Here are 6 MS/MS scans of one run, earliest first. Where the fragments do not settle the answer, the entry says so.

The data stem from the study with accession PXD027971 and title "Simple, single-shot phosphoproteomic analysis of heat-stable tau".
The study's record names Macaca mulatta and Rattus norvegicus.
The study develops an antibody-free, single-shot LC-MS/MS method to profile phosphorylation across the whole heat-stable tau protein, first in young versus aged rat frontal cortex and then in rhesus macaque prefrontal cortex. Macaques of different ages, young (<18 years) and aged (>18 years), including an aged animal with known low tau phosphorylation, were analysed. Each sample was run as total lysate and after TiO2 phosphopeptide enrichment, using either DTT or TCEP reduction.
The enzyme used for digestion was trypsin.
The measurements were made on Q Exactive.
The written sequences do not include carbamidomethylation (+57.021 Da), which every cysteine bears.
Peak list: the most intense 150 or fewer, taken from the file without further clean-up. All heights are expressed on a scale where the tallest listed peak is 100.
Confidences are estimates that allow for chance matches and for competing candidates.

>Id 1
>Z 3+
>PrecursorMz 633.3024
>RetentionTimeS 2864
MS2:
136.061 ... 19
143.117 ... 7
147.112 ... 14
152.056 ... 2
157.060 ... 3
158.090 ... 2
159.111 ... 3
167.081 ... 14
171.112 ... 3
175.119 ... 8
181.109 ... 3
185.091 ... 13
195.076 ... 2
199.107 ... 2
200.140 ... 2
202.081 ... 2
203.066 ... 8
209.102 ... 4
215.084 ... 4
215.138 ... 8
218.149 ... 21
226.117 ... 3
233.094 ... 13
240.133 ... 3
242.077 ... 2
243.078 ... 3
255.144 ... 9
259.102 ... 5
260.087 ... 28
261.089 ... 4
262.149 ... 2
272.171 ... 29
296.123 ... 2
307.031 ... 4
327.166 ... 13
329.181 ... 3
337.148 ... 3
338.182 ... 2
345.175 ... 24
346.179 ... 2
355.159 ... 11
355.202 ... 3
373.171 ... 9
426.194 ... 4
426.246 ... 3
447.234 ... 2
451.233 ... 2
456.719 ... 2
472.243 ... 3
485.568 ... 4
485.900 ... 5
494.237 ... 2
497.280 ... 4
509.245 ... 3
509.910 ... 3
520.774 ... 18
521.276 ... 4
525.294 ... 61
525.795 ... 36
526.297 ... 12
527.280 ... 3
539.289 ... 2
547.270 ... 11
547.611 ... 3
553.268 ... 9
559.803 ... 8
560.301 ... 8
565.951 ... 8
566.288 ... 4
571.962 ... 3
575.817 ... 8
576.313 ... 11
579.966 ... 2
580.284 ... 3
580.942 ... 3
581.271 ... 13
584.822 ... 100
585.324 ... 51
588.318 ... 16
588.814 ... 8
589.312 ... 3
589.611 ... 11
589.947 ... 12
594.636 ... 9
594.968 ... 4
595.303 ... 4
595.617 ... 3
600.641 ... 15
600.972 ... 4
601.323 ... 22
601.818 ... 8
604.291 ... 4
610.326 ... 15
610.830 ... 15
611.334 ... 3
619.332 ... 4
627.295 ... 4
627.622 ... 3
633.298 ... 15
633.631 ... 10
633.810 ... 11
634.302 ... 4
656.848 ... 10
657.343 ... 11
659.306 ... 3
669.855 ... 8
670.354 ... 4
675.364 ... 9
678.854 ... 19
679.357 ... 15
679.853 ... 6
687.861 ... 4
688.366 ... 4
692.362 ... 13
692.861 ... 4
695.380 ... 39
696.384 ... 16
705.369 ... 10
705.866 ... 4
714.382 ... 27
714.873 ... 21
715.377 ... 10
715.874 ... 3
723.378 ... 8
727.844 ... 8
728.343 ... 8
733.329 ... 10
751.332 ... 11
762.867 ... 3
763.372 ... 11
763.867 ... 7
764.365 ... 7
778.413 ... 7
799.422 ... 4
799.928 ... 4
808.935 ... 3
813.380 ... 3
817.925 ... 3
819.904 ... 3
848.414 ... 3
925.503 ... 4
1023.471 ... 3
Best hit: SN(deam)GLAHT(ph)SPTRPTPQPR - 90%
From protein: Palmdelphin (Palmd, Q4KM62)
Peak assignments: 175.119 [y1], 272.171 [y2], 497.280 [y4], 695.380 [y6], 426.246 [y7++], 525.294 [y9++], 659.306 [y11++], 727.844 [y12++], 763.372 [y13++], 819.904 [y14++], 848.414 [y15++], 565.951 [y15+++], 604.291 [y16+++], 203.066 [b2], 260.087 [b3], 373.171 [b4], 581.271 [b6], 158.090 [y1-NH3], 255.144 [y2-NH3], 559.803 [y10-H2O++], 560.301 [y10-NH3++], 610.326 [y11-H3PO4++], 678.854 [y12-H3PO4++], 714.382 [y13-H3PO4++], 799.422 [y15-H3PO4++], 242.077 [b3-H2O], 355.159 [b4-H2O], 426.194 [b5-H2O], 751.332 [b8-H3PO4], 553.268 [b11-H3PO4++], 345.175 [a4], 600.641 [precursor-H3PO4+++], 627.295 [precursor-H2O+++], 627.622 [precursor-NH3+++], 633.298 [precursor+++], 327.166 [internal TPQ], 261.089 [b3 isotope], 346.179 [a4 isotope], 525.795 [y9++ isotope], 526.297 [y9++ 2nd isotope], 566.288 [y15+++ isotope], 600.972 [precursor-H3PO4+++ isotope], 610.830 [y11-H3PO4++ isotope], 611.334 [y11-H3PO4++ 2nd isotope], 633.631 [precursor+++ isotope], 679.357 [y12-H3PO4++ isotope], 679.853 [y12-H3PO4++ 2nd isotope], 696.384 [y6 isotope], 728.343 [y12++ isotope], 763.867 [y13++ isotope], 764.365 [y13++ 2nd isotope], 799.928 [y15-H3PO4++ isotope]

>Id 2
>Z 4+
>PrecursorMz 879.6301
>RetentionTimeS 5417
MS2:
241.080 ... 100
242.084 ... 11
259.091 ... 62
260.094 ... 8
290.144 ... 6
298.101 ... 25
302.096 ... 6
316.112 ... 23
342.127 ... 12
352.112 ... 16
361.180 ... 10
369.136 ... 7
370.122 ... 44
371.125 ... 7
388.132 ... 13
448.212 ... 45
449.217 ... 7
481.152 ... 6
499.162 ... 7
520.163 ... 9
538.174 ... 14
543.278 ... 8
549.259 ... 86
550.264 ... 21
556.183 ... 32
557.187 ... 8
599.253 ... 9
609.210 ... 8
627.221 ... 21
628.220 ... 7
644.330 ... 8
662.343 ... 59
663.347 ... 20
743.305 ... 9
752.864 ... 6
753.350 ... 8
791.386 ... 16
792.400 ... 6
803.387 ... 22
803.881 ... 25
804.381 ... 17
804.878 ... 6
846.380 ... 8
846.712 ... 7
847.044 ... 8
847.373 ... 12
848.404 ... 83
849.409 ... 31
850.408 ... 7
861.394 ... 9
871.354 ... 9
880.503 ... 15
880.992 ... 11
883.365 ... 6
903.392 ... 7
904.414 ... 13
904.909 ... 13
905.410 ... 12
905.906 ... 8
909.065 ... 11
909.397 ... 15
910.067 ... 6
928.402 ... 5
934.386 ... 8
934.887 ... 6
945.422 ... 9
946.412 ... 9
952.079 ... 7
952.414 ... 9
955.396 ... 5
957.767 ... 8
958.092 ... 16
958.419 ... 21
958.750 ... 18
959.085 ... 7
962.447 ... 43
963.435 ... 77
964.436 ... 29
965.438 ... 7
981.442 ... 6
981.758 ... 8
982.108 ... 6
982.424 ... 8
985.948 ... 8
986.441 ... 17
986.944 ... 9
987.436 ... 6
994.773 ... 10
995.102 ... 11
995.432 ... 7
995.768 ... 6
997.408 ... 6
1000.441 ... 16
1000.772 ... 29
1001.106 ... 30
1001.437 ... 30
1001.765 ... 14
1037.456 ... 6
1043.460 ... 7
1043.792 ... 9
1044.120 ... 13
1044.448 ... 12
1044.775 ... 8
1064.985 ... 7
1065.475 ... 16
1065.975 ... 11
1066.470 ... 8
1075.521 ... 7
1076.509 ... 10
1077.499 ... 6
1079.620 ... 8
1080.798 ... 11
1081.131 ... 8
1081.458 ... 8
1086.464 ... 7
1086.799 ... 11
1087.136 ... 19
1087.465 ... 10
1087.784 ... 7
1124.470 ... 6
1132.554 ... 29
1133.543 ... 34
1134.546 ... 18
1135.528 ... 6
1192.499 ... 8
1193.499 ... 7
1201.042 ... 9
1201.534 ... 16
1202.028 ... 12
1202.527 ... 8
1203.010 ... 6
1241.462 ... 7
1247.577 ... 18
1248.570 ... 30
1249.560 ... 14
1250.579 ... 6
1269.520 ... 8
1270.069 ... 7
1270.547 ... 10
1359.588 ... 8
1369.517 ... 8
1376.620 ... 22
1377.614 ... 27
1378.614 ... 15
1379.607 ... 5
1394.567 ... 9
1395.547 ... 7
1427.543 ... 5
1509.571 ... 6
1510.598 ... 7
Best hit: EEEEGAFGEHGSQGTYSDTKENGIN(deam)GELTSADR - 55% / EEEEGAFGEHGSQGTYSDTKEN(deam)GINGELTSADR - 45%
From protein: Microtubule-associated protein 2 (Map2, P15146)
Peak assignments (best match): 290.144 [y2], 361.180 [y3], 448.212 [y4], 549.259 [y5], 662.343 [y6], 791.386 [y7], 848.404 [y8], 963.435 [y9], 1076.509 [y10], 1133.543 [y11], 1247.577 [y12], 1376.620 [y13], 752.864 [y14++], 803.387 [y15++], 904.414 [y17++], 985.948 [y18++], 1064.985 [y20++], 1201.042 [y23++], 957.767 [y27+++], 981.442 [y28+++], 1000.441 [y29+++], 1043.460 [y30+++], 1086.464 [y31+++], 259.091 [b2], 388.132 [b3], 644.330 [y6-H2O], 945.422 [y9-H2O], 946.412 [y9-NH3], 1359.588 [y13-NH3], 241.080 [b2-H2O], 370.122 [b3-H2O], 499.162 [b4-H2O], 556.183 [b5-H2O], 627.221 [b6-H2O], 1241.462 [b12-H2O], 1369.517 [b13-H2O], 1427.543 [b14-NH3], 298.101 [internal EEG-H2O], 302.096 [internal N(deam)GE], 316.112 [internal EEG], 242.084 [b2-H2O isotope], 260.094 [b2 isotope], 371.125 [b3-H2O isotope], 449.217 [y4 isotope], 550.264 [y5 isotope], 557.187 [b5-H2O isotope], 628.220 [b6-H2O isotope], 663.347 [y6 isotope], 849.409 [y8 isotope], 850.408 [y8 2nd isotope], 904.909 [y17++ isotope], 905.410 [y17++ 2nd isotope], 905.906 [y17++ 3rd isotope], 964.436 [y9 isotope], 965.438 [y9 2nd isotope], 986.441 [y18++ isotope], 986.944 [y18++ 2nd isotope], 1000.772 [y29+++ isotope], 1001.106 [y29+++ 2nd isotope], 1001.437 [y29+++ 3rd isotope], 1043.792 [y30+++ isotope], 1044.120 [y30+++ 2nd isotope], 1044.448 [y30+++ 3rd isotope], 1086.799 [y31+++ isotope], 1087.136 [y31+++ 2nd isotope], 1087.465 [y31+++ 3rd isotope], 1134.546 [y11 isotope], 1201.534 [y23++ isotope], 1202.028 [y23++ 2nd isotope], 1202.527 [y23++ 3rd isotope], 1377.614 [y13 isotope], 1378.614 [y13 2nd isotope], 1379.607 [y13 3rd isotope]

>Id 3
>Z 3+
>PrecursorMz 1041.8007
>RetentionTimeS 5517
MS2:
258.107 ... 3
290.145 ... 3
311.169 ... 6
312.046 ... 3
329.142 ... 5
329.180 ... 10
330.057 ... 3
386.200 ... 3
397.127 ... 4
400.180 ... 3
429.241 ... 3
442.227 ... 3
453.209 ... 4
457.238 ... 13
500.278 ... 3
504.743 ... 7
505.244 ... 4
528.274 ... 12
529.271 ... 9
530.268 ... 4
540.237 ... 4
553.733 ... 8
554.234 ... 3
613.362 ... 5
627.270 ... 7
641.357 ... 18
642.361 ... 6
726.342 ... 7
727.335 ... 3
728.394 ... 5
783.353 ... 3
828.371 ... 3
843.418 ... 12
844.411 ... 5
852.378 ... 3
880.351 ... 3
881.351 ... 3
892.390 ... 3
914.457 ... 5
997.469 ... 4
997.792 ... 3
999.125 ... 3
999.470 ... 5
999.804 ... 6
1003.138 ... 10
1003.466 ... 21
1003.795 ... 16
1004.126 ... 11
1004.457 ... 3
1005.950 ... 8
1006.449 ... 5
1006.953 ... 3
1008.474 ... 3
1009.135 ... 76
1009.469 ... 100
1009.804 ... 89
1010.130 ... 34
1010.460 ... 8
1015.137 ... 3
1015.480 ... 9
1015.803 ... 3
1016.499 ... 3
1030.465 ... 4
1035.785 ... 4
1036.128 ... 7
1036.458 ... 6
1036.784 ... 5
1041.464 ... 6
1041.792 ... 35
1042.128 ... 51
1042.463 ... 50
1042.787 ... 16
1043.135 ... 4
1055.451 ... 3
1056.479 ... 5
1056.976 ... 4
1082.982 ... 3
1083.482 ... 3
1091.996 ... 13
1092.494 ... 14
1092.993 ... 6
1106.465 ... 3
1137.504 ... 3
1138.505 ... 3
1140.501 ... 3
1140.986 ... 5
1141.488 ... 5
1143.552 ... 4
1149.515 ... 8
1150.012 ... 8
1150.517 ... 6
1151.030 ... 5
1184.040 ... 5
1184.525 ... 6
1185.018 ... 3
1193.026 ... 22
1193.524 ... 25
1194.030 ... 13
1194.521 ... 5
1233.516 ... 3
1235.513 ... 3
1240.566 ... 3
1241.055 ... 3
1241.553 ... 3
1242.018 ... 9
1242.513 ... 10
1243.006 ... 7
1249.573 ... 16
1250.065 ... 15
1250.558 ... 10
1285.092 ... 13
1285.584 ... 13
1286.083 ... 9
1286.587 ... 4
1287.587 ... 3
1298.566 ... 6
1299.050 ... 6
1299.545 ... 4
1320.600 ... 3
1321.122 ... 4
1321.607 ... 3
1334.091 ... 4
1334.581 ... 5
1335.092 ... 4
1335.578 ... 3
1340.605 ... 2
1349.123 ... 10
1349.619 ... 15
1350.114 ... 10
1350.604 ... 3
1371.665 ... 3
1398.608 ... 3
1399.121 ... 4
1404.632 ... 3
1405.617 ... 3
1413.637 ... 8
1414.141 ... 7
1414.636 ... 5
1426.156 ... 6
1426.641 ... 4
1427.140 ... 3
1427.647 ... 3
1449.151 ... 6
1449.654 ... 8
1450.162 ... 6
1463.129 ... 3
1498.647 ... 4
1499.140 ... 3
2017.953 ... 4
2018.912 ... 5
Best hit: KAEGAALSN(deam)ATGAVESTSQAGDRGS(ph)VSSYDR - 90%
From protein: Protein kinase C and casein kinase substrate in neurons protein 1 (Pacsin1, Q9Z0W5)
Peak assignments: 290.145 [y2], 453.209 [y3], 540.237 [y4], 627.270 [y5], 726.342 [y6], 1106.465 [y9], 553.733 [y9++], 1140.986 [y22++], 1242.018 [y24++], 1298.566 [y25++], 1334.091 [y26++], 329.180 [b3], 386.200 [b4], 457.238 [b5], 528.274 [b6], 641.357 [b7], 728.394 [b8], 843.418 [b9], 914.457 [b10], 1143.552 [b13], 1371.665 [b15], 2017.953 [b22], 852.378 [y8-H3PO4], 1008.474 [y9-H3PO4], 504.743 [y9-H3PO4++], 892.390 [y17-H3PO4++], 1005.950 [y20-H3PO4++], 1056.479 [y21-H3PO4++], 1091.996 [y22-H3PO4++], 1149.515 [y23-H3PO4++], 1193.026 [y24-H3PO4++], 1233.516 [y24-NH3++], 1249.573 [y25-H3PO4++], 1285.092 [y26-H3PO4++], 1320.600 [y27-H3PO4++], 1349.123 [y28-H3PO4++], 1413.637 [y29-H3PO4++], 1449.151 [y30-H3PO4++], 311.169 [b3-H2O], 1240.566 [b26-NH3++], 1426.156 [b30-H3PO4++], 429.241 [a5], 500.278 [a6], 613.362 [a7], 1009.135 [precursor-H3PO4+++], 1035.785 [precursor-H2O+++], 1041.792 [precursor+++], 258.107 [internal AEG], 329.142 [internal AEGA], 505.244 [y9-H3PO4++ isotope], 554.234 [y9++ isotope], 642.361 [b7 isotope], 1006.449 [y20-H3PO4++ isotope], 1006.953 [y20-H3PO4++ 2nd isotope], 1009.469 [precursor-H3PO4+++ isotope], 1009.804 [precursor-H3PO4+++ 2nd isotope], 1010.130 [precursor-H3PO4+++ 3rd isotope], 1036.128 [precursor-H2O+++ isotope], 1036.458 [precursor-H2O+++ 2nd isotope], 1036.784 [precursor-H2O+++ 3rd isotope], 1042.128 [precursor+++ isotope], 1042.463 [precursor+++ 2nd isotope], 1056.976 [y21-H3PO4++ isotope], 1092.494 [y22-H3PO4++ isotope], 1092.993 [y22-H3PO4++ 2nd isotope], 1141.488 [y22++ isotope], 1150.012 [y23-H3PO4++ isotope], 1150.517 [y23-H3PO4++ 2nd isotope], 1193.524 [y24-H3PO4++ isotope], 1194.030 [y24-H3PO4++ 2nd isotope], 1242.513 [y24++ isotope], 1243.006 [y24++ 2nd isotope], 1250.065 [y25-H3PO4++ isotope], 1250.558 [y25-H3PO4++ 2nd isotope], 1285.584 [y26-H3PO4++ isotope], 1286.083 [y26-H3PO4++ 2nd isotope], 1286.587 [y26-H3PO4++ 3rd isotope], 1349.619 [y28-H3PO4++ isotope], 1350.114 [y28-H3PO4++ 2nd isotope], 1350.604 [y28-H3PO4++ 3rd isotope], 1414.141 [y29-H3PO4++ isotope], 1414.636 [y29-H3PO4++ 2nd isotope], 1449.654 [y30-H3PO4++ isotope], 1450.162 [y30-H3PO4++ 2nd isotope]

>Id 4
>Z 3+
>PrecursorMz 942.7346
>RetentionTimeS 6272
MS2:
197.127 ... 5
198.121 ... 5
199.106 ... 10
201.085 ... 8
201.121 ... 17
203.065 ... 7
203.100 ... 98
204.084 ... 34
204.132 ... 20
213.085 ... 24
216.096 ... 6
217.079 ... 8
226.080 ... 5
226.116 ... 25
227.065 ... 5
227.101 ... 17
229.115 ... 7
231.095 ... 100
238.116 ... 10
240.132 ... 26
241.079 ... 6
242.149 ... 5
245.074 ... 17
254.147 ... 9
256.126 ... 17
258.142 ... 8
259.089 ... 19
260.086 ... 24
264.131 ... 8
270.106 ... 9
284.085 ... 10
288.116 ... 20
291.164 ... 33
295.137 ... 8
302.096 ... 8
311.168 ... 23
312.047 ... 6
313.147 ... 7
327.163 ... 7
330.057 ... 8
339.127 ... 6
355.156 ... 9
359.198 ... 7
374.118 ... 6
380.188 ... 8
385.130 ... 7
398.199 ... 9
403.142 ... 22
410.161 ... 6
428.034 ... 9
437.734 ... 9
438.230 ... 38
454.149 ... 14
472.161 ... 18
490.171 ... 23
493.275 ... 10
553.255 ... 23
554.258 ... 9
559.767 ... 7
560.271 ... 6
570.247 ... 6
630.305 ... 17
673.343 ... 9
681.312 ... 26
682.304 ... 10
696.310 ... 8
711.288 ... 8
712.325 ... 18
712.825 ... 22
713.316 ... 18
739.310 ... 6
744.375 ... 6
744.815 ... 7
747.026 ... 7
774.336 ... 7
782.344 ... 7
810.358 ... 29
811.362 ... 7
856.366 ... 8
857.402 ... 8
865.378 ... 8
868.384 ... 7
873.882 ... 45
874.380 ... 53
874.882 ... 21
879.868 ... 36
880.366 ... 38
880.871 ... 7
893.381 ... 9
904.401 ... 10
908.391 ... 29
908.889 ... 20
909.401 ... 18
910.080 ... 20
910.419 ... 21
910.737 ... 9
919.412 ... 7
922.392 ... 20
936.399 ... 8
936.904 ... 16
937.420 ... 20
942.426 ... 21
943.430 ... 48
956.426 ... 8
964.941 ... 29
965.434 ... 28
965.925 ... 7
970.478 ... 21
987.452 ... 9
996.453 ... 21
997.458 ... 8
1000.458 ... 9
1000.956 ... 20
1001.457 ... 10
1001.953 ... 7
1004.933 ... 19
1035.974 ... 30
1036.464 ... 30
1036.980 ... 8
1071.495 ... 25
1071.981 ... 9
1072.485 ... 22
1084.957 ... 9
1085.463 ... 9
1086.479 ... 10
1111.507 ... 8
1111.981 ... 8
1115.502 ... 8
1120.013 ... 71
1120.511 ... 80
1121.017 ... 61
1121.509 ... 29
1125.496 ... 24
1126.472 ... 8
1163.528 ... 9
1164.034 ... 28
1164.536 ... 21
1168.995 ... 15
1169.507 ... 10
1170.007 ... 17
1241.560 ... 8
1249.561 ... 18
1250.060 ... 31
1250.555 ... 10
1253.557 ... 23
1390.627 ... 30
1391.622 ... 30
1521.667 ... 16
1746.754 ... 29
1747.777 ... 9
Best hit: TEGDSPAAALSPQMHQES(ph)VQ(deam)QDFSGK - 70% / TEGDSPAAALSPQMHQES(ph)VQQ(deam)DFSGK - 15% / another sequence or form - 15%
Peak assignments (best match): 204.132 [y2], 291.164 [y3], 438.230 [y4], 553.255 [y5], 681.312 [y6], 810.358 [y7], 1084.957 [y19++], 1168.995 [y21++], 231.095 [b2], 288.116 [b3], 403.142 [b4], 490.171 [b5], 908.391 [y16-H3PO4++], 964.941 [y17-H3PO4++], 1035.974 [y19-H3PO4++], 1071.495 [y20-H3PO4++], 1120.013 [y21-H3PO4++], 1163.528 [y22-H3PO4++], 1249.561 [y24-H3PO4++], 213.085 [b2-H2O], 270.106 [b3-H2O], 385.130 [b4-H2O], 472.161 [b5-H2O], 711.288 [b8-H2O], 203.100 [a2], 198.121 [internal PQ-CO], 201.121 [internal LS], 203.065 [internal DS], 226.116 [internal PQ], 229.115 [internal VQ(deam)], 238.116 [internal SPA-H2O], 240.132 [internal PAA], 256.126 [internal SPA], 260.086 [internal GDS], 284.085 [internal EGD-H2O], 295.137 [internal SPQ-H2O], 302.096 [internal EGD], 311.168 [internal PAAA], 313.147 [internal SPQ], 327.163 [internal SPAA], 554.258 [y5 isotope], 811.362 [y7 isotope], 908.889 [y16-H3PO4++ isotope], 1085.463 [y19++ isotope], 1120.511 [y21-H3PO4++ isotope], 1121.017 [y21-H3PO4++ 2nd isotope], 1250.060 [y24-H3PO4++ isotope], 1250.555 [y24-H3PO4++ 2nd isotope]

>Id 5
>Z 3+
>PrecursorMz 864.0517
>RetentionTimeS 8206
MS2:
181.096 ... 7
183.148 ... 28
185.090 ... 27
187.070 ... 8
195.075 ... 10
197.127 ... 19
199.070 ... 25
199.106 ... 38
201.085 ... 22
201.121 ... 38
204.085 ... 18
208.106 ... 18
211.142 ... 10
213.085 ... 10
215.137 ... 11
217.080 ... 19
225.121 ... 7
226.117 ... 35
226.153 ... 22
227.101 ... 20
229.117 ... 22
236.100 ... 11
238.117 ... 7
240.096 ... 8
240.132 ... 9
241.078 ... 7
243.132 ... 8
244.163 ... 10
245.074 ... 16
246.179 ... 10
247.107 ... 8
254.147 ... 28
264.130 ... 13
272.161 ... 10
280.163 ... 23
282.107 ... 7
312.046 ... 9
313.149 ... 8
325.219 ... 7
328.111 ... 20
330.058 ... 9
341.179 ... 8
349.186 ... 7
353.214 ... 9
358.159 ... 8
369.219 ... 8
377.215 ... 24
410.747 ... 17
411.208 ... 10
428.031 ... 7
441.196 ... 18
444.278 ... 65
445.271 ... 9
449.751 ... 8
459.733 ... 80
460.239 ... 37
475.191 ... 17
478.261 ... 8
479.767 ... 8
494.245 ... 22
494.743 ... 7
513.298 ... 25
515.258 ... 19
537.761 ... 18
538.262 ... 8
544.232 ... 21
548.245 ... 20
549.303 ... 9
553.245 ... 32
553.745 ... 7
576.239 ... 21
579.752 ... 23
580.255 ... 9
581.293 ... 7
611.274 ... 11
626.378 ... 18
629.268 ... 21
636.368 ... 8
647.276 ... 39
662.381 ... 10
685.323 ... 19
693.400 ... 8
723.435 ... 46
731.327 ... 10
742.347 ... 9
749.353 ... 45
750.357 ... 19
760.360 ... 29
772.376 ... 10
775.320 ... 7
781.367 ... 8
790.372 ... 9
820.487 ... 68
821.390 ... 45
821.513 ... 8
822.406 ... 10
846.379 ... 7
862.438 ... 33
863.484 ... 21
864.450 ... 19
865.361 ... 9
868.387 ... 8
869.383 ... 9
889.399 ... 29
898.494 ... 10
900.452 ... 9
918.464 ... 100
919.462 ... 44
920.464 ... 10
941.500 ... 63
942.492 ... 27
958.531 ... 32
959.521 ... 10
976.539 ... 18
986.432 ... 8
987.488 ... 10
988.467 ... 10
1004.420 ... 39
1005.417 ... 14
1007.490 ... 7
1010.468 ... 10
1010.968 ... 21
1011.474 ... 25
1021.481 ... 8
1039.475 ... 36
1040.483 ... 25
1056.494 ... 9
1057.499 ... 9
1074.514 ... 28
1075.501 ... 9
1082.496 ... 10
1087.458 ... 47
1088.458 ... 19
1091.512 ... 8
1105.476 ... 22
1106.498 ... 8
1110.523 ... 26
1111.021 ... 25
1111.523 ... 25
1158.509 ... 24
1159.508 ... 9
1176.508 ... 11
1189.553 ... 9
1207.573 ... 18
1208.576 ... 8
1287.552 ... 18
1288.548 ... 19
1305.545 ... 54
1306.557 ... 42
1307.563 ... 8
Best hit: TPS(ph)PLALEDTAELSS(ph)PPLS(ph)PTVK - 90% / T(ph)PSPLALEDTAELSS(ph)PPLS(ph)PTVK - 5%
From protein: Lymphocyte-specific protein 1 (Lsp1, A0A8I5ZYW3)
Peak assignments (best match): 246.179 [y2], 444.278 [y4], 611.274 [y5], 411.208 [y7++], 918.464 [y8], 459.733 [y8++], 199.106 [b2], 576.239 [b5], 647.276 [b6], 760.360 [b7], 889.399 [b8], 1004.420 [b9], 1105.476 [b10], 1176.508 [b11], 1305.545 [b12], 513.298 [y5-H3PO4], 626.378 [y6-H3PO4], 723.435 [y7-H3PO4], 820.487 [y8-H3PO4], 900.452 [y8-H2O], 410.747 [y8-H3PO4++], 987.488 [y9-H3PO4], 494.245 [y9-H3PO4++], 1074.514 [y10-H3PO4], 537.761 [y10-H3PO4++], 181.096 [b2-H2O], 478.261 [b5-H3PO4], 549.303 [b6-H3PO4], 629.268 [b6-H2O], 662.381 [b7-H3PO4], 742.347 [b7-H2O], 1007.490 [b10-H3PO4], 1087.458 [b10-H2O], 1158.509 [b11-H2O], 1207.573 [b12-H3PO4], 1287.552 [b12-H2O], 548.245 [a5], 183.148 [internal PL-CO], 199.070 [internal DT-H2O], 201.085 [internal AE], 201.121 [internal LS], 211.142 [internal PL], 215.137 [internal LE-CO], 217.080 [internal DT], 225.121 [internal LE-H2O], 243.132 [internal LE], 245.074 [internal ED], 358.159 [internal LED], 475.191 [internal PS(ph)PL], 460.239 [y8++ isotope], 494.743 [y9-H3PO4++ isotope], 538.262 [y10-H3PO4++ isotope], 919.462 [y8 isotope], 920.464 [y8 2nd isotope], 1005.417 [b9 isotope], 1088.458 [b10-H2O isotope], 1159.508 [b11-H2O isotope], 1208.576 [b12-H3PO4 isotope], 1288.548 [b12-H2O isotope], 1306.557 [b12 isotope], 1307.563 [b12 2nd isotope]

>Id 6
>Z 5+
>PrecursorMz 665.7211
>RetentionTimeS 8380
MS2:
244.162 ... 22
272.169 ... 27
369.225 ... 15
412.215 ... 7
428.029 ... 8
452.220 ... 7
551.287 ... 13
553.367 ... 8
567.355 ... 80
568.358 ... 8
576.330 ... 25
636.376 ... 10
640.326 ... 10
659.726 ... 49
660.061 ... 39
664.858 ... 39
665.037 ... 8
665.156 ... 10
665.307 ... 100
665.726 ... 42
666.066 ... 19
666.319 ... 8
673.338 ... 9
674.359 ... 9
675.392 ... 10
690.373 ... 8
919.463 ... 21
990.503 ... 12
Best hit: HLSNVSSTGSIDMVDS(ph)PQLATLADEVSASLAK as its M+1 isotope - 25% / HLSNVSS(ph)TGSIDMVDSPQLATLADEVSASLAK as its M+1 isotope - 10% / HLSNVSSTGS(ph)IDMVDSPQLATLADEVSASLAK as its M+1 isotope - 10% / HLSNVS(ph)STGSIDMVDSPQLATLADEVSASLAK as its M+1 isotope - 10% / another sequence or form - 45%
Peak assignments (best match): 576.330 [y6], 675.392 [y7], 919.463 [y9], 990.503 [y10], 452.220 [b4], 551.287 [b5]